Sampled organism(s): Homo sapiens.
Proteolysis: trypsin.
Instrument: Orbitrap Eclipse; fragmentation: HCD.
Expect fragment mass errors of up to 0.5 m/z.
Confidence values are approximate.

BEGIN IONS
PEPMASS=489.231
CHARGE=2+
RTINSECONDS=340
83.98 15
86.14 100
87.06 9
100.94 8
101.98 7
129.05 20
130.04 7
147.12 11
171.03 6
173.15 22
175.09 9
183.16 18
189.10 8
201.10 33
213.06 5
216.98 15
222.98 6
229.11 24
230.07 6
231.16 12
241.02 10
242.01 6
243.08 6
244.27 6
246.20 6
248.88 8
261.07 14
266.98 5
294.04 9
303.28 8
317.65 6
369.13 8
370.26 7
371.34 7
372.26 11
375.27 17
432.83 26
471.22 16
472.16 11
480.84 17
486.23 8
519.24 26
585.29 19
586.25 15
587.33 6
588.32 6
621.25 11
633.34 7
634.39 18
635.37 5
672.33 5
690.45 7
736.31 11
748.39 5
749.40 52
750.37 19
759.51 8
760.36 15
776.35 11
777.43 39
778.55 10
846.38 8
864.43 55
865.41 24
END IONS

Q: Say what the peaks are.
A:
147.12,y1
261.07,y2
519.24,y4
633.34,y5
690.45,y6
777.43,y7
864.43,y8
432.83,y8^2+
201.10,b2
129.05,y1-18
243.08,y2-18
372.26,y3-18
672.33,y6-18
760.36,y7-17
846.38,y8-18
183.16,b2-18
173.15,a2
778.55,y7 13C
865.41,y8 13C

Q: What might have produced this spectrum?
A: {"LSSGNEENK": "near certain"}

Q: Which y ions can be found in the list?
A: y1, y2, y4, y5, y6, y7 and y8.

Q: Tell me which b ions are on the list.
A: b2.

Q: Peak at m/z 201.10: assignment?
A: m/z 201.10: b2, the first 2 residues (LS), charge 1+.